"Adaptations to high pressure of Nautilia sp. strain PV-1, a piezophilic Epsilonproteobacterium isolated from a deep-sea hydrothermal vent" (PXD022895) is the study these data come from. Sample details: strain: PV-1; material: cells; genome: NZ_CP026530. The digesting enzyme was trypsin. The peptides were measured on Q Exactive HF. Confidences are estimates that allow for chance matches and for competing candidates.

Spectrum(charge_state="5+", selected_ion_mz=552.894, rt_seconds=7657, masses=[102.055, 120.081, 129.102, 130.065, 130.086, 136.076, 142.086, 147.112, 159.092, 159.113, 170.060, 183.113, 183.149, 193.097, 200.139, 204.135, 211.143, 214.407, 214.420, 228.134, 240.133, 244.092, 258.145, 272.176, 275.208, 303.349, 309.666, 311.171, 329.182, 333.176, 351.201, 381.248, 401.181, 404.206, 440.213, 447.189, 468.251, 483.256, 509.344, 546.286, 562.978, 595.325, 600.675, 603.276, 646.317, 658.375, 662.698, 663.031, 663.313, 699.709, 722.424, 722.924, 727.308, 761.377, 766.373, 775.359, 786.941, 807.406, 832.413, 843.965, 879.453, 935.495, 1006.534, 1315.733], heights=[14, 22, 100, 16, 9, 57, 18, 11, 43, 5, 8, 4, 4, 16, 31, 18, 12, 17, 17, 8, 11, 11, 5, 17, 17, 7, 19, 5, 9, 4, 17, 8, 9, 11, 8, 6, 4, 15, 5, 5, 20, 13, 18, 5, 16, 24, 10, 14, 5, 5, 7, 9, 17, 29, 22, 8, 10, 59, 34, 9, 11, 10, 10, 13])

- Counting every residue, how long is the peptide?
  Length: 24 residues.

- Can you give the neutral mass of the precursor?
  2759.434 Da, found by subtracting 1.00728 from the m/z and multiplying the difference by 5.

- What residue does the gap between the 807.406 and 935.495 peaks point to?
  They sit 128.089 apart, and that matches lysine (K) (residue mass 128.095).

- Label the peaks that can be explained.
  y1 147.11
y2 204.14
y3 351.20
y5 595.33
y7 807.41
y7^2 404.21
y8 935.50
y8^2 468.25
y9 1006.53
y12 1315.73
y12^2 658.38
y13^2 722.42
y14^2 786.94
y15^2 843.97
y15^3 562.98
y16^3 600.68
y17^3 662.70
b2 200.14
b3 329.18
b5 483.26
b6 646.32
b7 775.36
y1-H2O 129.10
y1-NH3 130.09
b2-NH3 183.11
b3-H2O 311.17
internal PL-CO 183.15
internal PL 211.14
internal LN 228.13
internal KE-H2O 240.13
internal NE 244.09
internal KE 258.15
internal PLVA 381.25
internal EPGY 447.19
internal PLVAK 509.34
immonium E 102.06
immonium F 120.08
immonium Y 136.08
immonium W 159.09
y17^3 13C 663.03
y13^2 13C 722.92

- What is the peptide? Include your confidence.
  AKEPGYEWLNEKPLVAKPDMLFGK
Confidence: 0.99
Lower-ranked matches: -

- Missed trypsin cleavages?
  1 altogether: after K2.

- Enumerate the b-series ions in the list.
  b2, b3, b5, b6 and b7.

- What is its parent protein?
  ATP-citrate synthase (ATP-citrate (Pro-S-)-lyase) (NAMH_0713, B9L916, Nautilia profundicola), residues 45 to 68.